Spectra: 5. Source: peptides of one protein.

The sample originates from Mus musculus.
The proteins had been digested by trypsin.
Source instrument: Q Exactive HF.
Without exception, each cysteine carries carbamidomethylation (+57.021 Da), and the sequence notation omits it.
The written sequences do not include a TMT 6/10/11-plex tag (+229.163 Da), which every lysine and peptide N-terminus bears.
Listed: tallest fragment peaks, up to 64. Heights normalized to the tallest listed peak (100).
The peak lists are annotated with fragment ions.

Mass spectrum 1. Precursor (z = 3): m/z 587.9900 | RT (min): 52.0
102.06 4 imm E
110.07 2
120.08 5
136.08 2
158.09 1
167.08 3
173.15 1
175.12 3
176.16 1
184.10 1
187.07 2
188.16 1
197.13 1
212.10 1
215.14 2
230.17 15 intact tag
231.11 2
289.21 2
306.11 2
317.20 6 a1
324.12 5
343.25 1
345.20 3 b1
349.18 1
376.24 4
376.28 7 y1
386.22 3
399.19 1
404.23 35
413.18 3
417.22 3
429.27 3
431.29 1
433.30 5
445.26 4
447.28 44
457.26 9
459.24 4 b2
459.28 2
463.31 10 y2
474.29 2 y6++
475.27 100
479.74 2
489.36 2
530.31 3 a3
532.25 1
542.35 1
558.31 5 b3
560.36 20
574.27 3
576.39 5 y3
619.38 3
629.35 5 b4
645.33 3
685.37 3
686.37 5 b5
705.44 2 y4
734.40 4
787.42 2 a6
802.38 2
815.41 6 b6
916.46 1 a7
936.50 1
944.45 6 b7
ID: DNVAGEELELSK
Match probability: 0.90

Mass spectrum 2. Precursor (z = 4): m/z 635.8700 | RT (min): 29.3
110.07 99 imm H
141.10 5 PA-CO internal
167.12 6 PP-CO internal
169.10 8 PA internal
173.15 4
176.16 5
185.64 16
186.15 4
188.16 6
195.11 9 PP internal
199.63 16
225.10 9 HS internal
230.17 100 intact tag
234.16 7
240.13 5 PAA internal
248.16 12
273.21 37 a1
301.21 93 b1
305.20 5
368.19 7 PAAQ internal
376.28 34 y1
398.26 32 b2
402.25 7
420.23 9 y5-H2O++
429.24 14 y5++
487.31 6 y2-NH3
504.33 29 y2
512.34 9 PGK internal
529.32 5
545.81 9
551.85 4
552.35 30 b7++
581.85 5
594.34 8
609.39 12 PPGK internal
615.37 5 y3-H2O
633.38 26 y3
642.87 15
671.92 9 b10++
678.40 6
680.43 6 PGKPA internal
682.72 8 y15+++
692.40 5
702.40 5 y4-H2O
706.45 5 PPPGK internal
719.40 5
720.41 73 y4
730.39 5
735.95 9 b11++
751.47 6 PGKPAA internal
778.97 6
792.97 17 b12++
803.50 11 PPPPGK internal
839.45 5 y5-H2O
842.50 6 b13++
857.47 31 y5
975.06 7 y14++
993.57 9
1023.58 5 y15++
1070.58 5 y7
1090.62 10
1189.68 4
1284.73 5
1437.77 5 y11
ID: APPPPGKPAAQNVHSEQK
Match probability: 0.99

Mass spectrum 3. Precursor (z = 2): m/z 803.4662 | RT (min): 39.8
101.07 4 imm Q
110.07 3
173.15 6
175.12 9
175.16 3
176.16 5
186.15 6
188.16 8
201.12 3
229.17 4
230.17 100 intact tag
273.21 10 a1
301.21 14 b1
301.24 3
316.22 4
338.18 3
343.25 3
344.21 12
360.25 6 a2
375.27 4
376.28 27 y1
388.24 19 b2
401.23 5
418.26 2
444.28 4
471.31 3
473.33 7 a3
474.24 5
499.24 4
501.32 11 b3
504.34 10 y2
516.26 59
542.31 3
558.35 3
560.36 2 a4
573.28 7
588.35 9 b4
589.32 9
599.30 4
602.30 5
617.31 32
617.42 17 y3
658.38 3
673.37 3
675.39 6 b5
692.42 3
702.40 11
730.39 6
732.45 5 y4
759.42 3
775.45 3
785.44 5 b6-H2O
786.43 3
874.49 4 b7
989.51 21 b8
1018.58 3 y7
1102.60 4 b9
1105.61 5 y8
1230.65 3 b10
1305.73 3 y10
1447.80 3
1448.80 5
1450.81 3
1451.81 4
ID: ASLSSQADLQK
Match probability: 0.99

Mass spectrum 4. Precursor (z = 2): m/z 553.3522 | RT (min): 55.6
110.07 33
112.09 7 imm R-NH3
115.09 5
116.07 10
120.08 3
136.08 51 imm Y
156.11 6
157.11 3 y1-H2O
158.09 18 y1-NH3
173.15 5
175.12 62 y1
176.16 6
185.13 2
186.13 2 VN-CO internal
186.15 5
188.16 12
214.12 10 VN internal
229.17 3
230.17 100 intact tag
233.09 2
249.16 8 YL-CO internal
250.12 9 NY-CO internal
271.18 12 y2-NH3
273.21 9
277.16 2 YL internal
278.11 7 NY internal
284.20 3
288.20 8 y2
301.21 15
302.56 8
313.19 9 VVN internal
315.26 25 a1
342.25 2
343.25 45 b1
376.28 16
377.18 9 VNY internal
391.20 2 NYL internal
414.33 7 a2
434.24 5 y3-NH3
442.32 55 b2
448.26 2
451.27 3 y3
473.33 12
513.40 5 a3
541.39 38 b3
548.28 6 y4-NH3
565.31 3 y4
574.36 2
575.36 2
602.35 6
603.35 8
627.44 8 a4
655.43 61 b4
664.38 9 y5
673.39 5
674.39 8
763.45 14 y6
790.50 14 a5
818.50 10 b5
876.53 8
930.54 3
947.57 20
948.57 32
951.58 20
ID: LVVNYLR
Match probability: 0.99

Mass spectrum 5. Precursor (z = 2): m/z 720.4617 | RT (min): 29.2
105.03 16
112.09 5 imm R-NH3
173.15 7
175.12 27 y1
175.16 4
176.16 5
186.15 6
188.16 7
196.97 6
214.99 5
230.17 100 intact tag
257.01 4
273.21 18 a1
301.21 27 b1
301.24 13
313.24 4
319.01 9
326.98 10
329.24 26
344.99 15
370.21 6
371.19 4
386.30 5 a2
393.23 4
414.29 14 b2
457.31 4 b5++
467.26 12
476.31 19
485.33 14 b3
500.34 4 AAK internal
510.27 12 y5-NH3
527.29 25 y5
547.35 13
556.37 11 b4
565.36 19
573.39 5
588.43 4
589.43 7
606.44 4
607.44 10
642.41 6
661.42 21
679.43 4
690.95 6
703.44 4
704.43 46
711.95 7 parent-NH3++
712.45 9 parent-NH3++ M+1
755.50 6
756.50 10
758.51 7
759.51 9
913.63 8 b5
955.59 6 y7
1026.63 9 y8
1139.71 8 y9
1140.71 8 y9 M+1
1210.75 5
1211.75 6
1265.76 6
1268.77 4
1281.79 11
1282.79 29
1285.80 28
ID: ALAAKPPTGR
Match probability: 0.99

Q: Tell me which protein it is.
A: Protein cordon-bleu (Cobl, Q5NBX1).

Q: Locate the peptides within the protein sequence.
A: ALAAKPPTGR (6-15), APPPPGKPAAQNVHSEQK (21-38), LVVNYLR (157-163), DNVAGEELELSK (200-211), ASLSSQADLQK (345-355).

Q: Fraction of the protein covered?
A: 4% of the protein: 58 of 1337 residues.